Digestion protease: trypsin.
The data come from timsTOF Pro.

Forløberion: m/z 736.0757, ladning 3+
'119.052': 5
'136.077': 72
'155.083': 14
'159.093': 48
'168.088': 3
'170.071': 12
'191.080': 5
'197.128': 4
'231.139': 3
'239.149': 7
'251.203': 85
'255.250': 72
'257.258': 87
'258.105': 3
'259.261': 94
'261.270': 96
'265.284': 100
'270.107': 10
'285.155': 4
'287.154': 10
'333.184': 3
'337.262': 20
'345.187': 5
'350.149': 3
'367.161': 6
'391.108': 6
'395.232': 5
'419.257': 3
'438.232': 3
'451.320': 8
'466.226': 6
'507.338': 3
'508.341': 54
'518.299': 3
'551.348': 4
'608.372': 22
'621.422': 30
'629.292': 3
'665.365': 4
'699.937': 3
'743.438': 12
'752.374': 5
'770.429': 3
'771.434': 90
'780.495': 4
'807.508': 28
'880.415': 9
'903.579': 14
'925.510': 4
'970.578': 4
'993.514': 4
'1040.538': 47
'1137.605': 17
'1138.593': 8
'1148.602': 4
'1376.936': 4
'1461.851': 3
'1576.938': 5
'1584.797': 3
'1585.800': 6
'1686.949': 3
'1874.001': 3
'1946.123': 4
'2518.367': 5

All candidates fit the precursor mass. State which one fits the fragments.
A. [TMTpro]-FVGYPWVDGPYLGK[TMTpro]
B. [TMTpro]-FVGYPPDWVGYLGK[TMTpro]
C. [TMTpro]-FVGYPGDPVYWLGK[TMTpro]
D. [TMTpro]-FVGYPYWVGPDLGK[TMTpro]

Choice C ([TMTpro]-FVGYPGDPVYWLGK[TMTpro]). b and y ions that find a matching peak: 7 for A, 7 for B, 11 for C and 7 for D.

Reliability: almost certain, 99%
Fragment ions: 136.077: imm. Y, 159.093: imm. W, 270.107: int(PGD), 367.161: int(PGDP), 451.320: y1, 466.226: int(PGDPV), 508.341: y2, 551.348: b2, 608.372: b3, 621.422: y3, 629.292: int(PGDPVY), 743.438: a4, 771.434: b4, 807.508: y4, 925.510: b6, 970.578: y5, 1040.538: b7, 1585.800: b11